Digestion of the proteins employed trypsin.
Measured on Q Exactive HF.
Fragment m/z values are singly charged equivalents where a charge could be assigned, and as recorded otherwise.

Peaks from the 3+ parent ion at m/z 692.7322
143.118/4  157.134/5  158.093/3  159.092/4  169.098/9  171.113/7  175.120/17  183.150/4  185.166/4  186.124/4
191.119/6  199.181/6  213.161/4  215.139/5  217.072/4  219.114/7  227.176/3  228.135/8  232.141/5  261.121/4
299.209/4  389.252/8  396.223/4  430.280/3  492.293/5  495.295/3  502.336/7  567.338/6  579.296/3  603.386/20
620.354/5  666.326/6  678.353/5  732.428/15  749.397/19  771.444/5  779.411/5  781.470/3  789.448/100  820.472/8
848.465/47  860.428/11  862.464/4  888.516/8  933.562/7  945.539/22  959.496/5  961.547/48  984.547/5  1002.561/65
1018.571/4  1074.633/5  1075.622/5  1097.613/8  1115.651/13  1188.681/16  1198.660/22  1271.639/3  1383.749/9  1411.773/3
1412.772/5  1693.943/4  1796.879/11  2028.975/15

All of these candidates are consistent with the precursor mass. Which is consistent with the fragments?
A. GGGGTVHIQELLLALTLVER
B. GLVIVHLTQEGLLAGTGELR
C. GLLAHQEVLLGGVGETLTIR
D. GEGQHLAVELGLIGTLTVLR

Answer: C
Number of matched b and y ions: 1 for A, 3 for B, 18 for C and 1 for D.

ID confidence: 99%
Peak assignments: 143.118 = a2, 158.093 = y1-NH3, 171.113 = b2, 175.120 = y1, 185.166 = internal VL-CO, 186.124 = y3-H2O^2, 199.181 = internal LL-CO, 213.161 = internal VL, 215.139 = internal TL, 227.176 = internal LL, 228.135 = internal LGG, 389.252 = y3, 492.293 = b5, 502.336 = y4, 603.386 = y5, 620.354 = b6, 732.428 = y6, 749.397 = b7, 771.444 = y7-H2O, 789.448 = y7, 820.472 = a8, 848.465 = b8, 888.516 = y8, 945.539 = y9, 961.547 = b9, 984.547 = y10-H2O, 1002.561 = y10, 1074.633 = b10, 1115.651 = y11, 1188.681 = b12